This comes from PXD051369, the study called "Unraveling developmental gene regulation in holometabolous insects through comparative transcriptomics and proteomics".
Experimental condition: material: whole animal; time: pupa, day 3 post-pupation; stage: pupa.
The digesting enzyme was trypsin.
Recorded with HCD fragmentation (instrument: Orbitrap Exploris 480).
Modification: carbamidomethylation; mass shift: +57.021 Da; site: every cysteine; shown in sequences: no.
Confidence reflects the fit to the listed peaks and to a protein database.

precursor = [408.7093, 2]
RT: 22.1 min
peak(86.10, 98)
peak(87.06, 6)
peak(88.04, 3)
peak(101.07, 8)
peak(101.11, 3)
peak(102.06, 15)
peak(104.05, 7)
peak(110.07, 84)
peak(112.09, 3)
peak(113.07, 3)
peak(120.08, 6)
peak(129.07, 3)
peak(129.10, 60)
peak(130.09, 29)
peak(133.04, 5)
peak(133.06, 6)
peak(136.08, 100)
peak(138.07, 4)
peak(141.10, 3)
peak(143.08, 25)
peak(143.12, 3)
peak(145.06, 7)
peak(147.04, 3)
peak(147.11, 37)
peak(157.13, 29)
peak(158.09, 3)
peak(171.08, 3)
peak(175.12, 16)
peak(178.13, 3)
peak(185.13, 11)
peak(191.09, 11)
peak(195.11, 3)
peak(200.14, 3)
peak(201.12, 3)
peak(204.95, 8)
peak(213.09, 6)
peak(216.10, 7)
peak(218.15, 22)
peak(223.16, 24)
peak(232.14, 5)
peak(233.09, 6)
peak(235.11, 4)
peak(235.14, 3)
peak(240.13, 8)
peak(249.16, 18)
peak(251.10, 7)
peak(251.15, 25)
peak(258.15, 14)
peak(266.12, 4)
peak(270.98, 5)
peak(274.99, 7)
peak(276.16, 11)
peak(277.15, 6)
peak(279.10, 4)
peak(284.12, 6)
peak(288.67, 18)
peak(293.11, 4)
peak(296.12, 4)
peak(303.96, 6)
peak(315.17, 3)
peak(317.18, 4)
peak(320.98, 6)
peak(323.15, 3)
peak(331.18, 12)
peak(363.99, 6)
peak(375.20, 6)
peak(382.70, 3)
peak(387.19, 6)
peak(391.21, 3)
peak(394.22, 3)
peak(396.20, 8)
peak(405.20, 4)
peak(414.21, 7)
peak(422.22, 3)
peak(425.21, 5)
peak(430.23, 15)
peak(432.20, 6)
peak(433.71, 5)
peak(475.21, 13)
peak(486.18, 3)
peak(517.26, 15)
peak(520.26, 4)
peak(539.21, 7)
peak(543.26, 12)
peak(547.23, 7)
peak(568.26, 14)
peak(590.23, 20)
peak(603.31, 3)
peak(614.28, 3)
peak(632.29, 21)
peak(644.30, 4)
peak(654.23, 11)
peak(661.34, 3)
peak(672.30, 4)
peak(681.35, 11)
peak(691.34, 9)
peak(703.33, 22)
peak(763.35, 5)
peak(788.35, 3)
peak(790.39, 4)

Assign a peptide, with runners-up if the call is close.
1. LADSPDAK, 0.99

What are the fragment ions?
imm(L/I) at 86.10 | y1-H2O at 129.10 | y1 at 147.11 | y1-NH3 at 130.09 | a2 at 157.13 | y2 at 218.15 | y7 at 703.33 | y6 at 632.29 | y5 at 517.26 | y4 at 430.23 | b2 at 185.13 | b4 at 387.19 | PDA internal at 284.12 | y2-NH3 at 201.12 | imm(K) at 101.11 | y2-H2O at 200.14 | imm(D) at 88.04 | y6-H2O at 614.28

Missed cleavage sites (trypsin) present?
The peptide contains none.

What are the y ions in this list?
y1, y2, y4, y5, y6 and y7.

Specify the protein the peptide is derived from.
Protein transport protein Sec24C (A0A8R2M7N2), residues 1124 to 1131 (shared; other genes: 1).